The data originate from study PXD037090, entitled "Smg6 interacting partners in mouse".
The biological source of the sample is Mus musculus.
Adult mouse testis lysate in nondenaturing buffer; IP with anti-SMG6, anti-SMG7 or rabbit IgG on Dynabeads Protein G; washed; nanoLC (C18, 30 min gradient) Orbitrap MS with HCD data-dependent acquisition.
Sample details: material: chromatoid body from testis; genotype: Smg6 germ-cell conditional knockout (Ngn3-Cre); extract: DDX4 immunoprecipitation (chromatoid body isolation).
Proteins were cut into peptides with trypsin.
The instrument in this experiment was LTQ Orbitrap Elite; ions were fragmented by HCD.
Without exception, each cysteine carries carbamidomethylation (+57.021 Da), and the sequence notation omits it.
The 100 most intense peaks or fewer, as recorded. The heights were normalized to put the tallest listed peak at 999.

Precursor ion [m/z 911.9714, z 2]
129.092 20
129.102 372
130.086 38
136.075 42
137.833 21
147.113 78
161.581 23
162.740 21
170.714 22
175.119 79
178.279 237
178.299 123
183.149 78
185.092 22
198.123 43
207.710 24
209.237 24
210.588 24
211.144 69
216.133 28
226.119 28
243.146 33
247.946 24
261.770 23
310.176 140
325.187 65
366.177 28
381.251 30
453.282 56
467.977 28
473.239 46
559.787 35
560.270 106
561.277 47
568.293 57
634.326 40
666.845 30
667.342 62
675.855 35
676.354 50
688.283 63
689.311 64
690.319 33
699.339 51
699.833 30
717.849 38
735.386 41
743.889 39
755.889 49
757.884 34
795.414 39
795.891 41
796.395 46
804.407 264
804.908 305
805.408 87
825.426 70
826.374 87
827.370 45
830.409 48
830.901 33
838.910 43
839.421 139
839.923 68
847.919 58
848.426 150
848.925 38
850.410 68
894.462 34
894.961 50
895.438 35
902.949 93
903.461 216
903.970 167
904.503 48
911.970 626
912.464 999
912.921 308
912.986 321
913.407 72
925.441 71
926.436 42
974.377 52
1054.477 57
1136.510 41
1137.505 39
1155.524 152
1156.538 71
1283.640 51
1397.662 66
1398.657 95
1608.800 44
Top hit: KSPLNKTEVHESYYK
P(correct): 0.99
Modifications: none
Elemental formula: C82H127N21O26
Calculated mass: 1821.9261 Da
Mass error: +1.2 ppm
Bond coverage: 14 of 14
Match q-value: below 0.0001
Precursor neutral mass: 1821.928 Da
Stretches of unproven order: none
Labelled peaks: y1-H2O (129.102), y1-NH3 (130.086), immonium Y (136.075), y1 (147.113), int. PL-CO (183.149), int. SP (185.092), b2-H2O (198.123), int. PL (211.144), b2 (216.133), int. NK (243.146), y2 (310.176), int. PLN (325.187), int. EVH (366.177), int. PLNK (453.282), y3 (473.239), y4 (560.270), y4 13C (561.277), b12-H2O++ (666.845), b12-NH3++ (667.342), b12++ (675.855), b12++ 13C (676.354), y5 (689.311), y5 13C (690.319), y11++ (699.339), y12++ (755.889), y13-H2O++ (795.414), y13-NH3++ (795.891), y13-NH3++ 13C (796.395), y13++ (804.407), y13++ 13C (804.908), y13++ 13C2 (805.408), y6 (826.374), y6 13C (827.370), b14-NH3++ (830.409), b14++ (838.910), y14-NH3++ (839.421), y14-NH3++ 13C (839.923), y14++ (847.919), precursor-H2O++ (902.949), precursor-NH3++ (903.461), precursor-NH3++ 13C (903.970), precursor++ (911.970), precursor++ 13C (912.464), y7 (925.441), y7 13C (926.436), y8 (1054.477), y9 (1155.524), y10 (1283.640), y11 (1397.662), y11 13C (1398.657)